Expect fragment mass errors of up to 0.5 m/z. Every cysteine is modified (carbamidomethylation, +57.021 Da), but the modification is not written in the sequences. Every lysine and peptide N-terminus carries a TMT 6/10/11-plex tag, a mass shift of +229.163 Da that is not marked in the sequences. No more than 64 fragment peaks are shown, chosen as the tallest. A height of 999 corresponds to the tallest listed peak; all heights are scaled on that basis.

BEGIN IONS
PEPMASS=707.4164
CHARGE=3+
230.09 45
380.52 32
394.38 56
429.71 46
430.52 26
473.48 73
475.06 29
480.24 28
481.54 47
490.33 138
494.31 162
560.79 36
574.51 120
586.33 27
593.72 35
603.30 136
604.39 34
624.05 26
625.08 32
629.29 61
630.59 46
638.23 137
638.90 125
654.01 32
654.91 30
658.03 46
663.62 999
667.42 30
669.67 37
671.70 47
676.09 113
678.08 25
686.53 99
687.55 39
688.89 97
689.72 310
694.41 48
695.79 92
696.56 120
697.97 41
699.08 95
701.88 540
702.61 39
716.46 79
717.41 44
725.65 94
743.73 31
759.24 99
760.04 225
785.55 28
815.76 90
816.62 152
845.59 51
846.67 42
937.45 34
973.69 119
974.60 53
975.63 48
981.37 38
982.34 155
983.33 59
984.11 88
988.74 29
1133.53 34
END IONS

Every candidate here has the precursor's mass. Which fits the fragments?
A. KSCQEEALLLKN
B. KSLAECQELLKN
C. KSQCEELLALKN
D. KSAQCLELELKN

KSLAECQELLKN, labeled B.

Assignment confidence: secure, 99%
Assigned peaks: y2 490.33 | y3 603.30 | y4 716.46 | y5 845.59 | y6 973.69 | y7 1133.53 | y9^2+ 667.42 | b5^2+ 494.31 | b6^2+ 574.51 | b7^2+ 638.23 | b10^2+ 815.76 | b11^3+ 663.62 | y3-17 586.33 | b9^2+ or y11-17^2+ 759.24 | y3 isotope 604.39 | y4 isotope 717.41 | y6 isotope 974.60